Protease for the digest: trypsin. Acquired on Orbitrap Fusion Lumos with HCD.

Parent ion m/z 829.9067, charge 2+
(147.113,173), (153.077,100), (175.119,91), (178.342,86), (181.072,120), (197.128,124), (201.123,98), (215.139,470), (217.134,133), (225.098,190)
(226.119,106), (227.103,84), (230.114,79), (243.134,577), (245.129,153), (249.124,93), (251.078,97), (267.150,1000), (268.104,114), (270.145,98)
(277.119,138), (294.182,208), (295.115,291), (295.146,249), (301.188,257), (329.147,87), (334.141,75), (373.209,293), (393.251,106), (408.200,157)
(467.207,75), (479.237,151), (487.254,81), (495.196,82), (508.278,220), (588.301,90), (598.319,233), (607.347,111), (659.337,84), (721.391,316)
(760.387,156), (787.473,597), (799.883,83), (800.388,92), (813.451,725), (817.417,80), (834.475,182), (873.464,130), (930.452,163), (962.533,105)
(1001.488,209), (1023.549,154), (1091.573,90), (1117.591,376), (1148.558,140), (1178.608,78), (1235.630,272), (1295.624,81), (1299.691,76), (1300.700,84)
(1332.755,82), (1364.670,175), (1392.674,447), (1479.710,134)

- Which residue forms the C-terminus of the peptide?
  Lysine [K].

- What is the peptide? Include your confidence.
  1. FFEGSEQINVDVFK | 99%

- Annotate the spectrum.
  147.113: y1
294.182: y2
393.251: y3
508.278: y4
607.347: y5
721.391: y6
834.475: y7
962.533: y8
1091.573: y9
1178.608: y10
1235.630: y11
1364.670: y12
295.146: b2
267.150: a2
329.147: int. NVD
334.141: int. FEG

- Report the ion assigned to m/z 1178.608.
  The peak at m/z 1178.608 comes from y10, that is, the last 10 residues (SEQINVDVFK), charge 1+.

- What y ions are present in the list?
  y1, y2, y3, y4, y5, y6, y7, y8, y9, y10, y11 and y12.